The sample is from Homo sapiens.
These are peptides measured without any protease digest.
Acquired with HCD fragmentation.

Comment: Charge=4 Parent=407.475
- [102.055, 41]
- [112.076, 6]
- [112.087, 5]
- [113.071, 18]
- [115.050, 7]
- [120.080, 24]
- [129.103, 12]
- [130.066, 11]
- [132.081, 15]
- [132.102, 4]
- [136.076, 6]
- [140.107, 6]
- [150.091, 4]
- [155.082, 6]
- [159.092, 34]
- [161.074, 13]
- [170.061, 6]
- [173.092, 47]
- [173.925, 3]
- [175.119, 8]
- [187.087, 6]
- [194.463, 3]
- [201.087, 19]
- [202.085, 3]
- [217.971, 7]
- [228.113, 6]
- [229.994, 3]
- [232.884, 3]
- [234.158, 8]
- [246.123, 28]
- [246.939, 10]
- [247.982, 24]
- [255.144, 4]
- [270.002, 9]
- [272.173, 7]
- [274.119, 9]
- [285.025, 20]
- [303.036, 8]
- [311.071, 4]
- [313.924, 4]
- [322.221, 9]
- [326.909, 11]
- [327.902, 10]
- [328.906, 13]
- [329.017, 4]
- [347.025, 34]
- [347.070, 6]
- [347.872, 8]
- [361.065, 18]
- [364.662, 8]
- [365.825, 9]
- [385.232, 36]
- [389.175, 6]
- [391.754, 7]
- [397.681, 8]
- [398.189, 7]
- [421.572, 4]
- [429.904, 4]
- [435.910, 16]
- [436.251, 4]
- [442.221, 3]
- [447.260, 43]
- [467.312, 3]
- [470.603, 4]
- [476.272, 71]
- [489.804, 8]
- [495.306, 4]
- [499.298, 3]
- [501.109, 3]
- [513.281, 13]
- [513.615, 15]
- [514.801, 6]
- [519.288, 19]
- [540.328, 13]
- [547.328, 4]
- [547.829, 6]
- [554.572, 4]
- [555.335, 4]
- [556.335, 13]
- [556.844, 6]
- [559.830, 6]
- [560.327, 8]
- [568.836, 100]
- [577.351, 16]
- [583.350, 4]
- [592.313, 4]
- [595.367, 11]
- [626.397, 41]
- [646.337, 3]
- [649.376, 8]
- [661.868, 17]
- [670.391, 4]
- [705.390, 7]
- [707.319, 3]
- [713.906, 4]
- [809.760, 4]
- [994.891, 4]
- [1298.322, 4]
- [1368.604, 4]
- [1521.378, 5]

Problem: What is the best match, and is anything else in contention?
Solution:
#1 AESWGTGRAVARIPR	99%

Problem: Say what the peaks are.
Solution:
y1 175.119
y2 272.173
y7^2 391.754
y11^2 577.351
y11^3 385.232
y12^2 670.391
y12^3 447.260
y13^2 713.906
y13^3 476.272
y14^3 519.288
b2 201.087
y2-NH3 255.144
y5-NH3 595.367
y9-NH3^2 489.804
y10-NH3^2 540.328
y11-NH3^2 568.836
y13-NH3^2 705.390
a2 173.092
internal SW-CO 246.123
internal SW 274.119
E immonium 102.055
R-NH3 immonium 112.087
W immonium 159.092

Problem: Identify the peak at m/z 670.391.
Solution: The ion y12^2 gives the peak at m/z 670.391; it corresponds to the last 12 residues (WGTGRAVARIPR), charge 2+.